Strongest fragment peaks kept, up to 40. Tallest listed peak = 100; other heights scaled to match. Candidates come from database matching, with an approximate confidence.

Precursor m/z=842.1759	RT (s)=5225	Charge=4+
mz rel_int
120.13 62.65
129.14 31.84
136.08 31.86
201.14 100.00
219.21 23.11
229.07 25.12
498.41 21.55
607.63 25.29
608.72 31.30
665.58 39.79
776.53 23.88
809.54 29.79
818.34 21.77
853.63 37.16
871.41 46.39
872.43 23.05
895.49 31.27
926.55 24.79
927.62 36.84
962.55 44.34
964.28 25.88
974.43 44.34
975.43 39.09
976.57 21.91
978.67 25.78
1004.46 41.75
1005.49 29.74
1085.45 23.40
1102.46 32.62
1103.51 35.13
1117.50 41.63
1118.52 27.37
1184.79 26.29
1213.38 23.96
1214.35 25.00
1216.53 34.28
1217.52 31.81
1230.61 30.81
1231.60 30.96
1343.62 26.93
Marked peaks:
- imm. F, 120.13
- y1-18, 129.14
- imm. Y, 136.08
- a2, 201.14
- b2, 229.07
- y4, 498.41
- b11^2, 608.72
- b12^2, 665.58
- y13^2, 818.34
- y14^2, 853.63
- y7, 871.41
- y7+i, 872.43
- y16^2, 962.55
- y8, 974.43
- b9, 1004.46
- b9+i, 1005.49
- y9-17, 1085.45
- y9, 1102.46
- b10, 1117.50
- b10+i, 1118.52
- b11, 1216.53
- b11+i, 1217.52
- y10, 1230.61
- y11, 1343.62
Possible identities:
1. DLGEENFKALVLIAFAQYLQQCPFEDHVK (confidence 99%)
Share of listed intensity explained: 66%
Backbone bonds with an ion: 14 of 28
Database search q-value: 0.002
Protein: Albumin (ALB, P02768)
Stretches of unproven order: D1-L2, G3-A9, A14-F15, Q17-Y18, P23-E25, D26-K29

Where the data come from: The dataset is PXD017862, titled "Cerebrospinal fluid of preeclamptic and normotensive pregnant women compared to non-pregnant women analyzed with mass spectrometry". The sample was prepared from Homo sapiens. Conditions of this sample: material: cerebrospinal fluid; clinical group: non-pregnant. Proteins were digested with trypsin. Mass spectrometer Orbitrap Fusion Lumos, fragmentation HCD. Fragment tolerance: 0.5 m/z.